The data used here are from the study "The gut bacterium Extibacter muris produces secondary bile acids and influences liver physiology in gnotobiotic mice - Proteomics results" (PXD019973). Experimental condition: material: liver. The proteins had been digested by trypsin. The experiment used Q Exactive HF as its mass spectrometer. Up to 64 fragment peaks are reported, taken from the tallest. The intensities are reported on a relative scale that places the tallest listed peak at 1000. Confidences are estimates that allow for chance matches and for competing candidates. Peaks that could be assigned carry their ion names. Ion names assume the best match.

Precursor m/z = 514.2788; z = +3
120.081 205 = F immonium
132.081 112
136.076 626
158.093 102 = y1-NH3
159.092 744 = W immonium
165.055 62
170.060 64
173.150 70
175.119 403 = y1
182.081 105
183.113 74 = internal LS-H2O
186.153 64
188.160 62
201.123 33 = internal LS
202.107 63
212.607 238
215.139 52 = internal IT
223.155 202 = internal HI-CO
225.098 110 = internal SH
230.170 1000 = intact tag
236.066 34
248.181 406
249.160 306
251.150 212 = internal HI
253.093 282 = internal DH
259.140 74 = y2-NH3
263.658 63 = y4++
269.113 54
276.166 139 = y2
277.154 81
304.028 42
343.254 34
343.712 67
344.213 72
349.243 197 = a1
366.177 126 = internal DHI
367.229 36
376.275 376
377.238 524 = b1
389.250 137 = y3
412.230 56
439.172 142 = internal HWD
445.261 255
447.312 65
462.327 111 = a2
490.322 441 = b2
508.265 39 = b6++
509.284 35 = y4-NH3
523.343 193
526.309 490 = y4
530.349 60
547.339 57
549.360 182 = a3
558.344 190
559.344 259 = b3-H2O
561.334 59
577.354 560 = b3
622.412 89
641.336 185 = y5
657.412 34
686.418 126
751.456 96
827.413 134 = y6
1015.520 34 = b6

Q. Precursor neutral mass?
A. Taking the proton mass 1.00728 off the m/z and then multiplying by 3 gives 1539.815 Da.

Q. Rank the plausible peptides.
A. (tmt)-FLSHWDHITR, confident, 99%